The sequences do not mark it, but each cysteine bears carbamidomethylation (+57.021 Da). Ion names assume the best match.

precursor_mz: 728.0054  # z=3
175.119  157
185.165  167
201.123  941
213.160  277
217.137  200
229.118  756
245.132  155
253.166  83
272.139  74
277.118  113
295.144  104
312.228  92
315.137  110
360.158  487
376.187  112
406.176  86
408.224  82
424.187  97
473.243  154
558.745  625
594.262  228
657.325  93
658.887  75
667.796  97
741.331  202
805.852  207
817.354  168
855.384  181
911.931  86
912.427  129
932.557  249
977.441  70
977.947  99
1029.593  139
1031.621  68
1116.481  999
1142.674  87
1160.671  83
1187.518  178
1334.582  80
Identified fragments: y1 +R (175.119) | y5 (657.325) | y6 +C (817.354) | y8 +PW[+15.9949] (1116.481) | y8++ (558.745) | y9 +A (1187.518) | y9++ (594.262) | y10 +F (1334.582) | y10++ (667.796) | y11++ +F (741.331) | y12++ +E (805.852) | y13++ +V (855.384) | y14++ +L (911.931) | y15++ +M (977.441) | b2 +DI (229.118) | b3 +M (360.158) | b4 +L (473.243) | a2 (201.123) | internal LV-CO (185.165) | internal LV (213.160) | internal IM-CO (217.137) | internal IM (245.132) | internal EF (277.118) | internal FF (295.144) | internal VEF (376.187) | internal EFF-H2O (406.176) | internal EFF (424.187) | y14++ isotope (912.427) | y15++ isotope (977.947)
ID: DIMLVEFFAPW[+15.9949]CGHCKR
Confidence: favoured, 80%
Not ruled out: DIMLVEFFAP[+15.9949]WCGHCKR - outside chance, 20%
Positional isomers that this scan does not fully resolve.
Species: Nematostella vectensis
Precursor neutral mass: 2180.994 Da

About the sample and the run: In terms of species, the sample is from Nematostella vectensis. The study compares proteomes, especially toxin abundances, across life stages of the sea anemone Nematostella vectensis. Unfertilized eggs (4 replicates) were re-run separately from other stages to avoid carry-over of abundant adult toxins, and one adult female sample was re-run for comparability with the earlier dataset. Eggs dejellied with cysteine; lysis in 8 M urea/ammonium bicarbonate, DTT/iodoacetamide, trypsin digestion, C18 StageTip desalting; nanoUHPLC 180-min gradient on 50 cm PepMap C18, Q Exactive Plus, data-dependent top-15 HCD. Digestion enzyme: trypsin. Tandem mass spectra were obtained by HCD.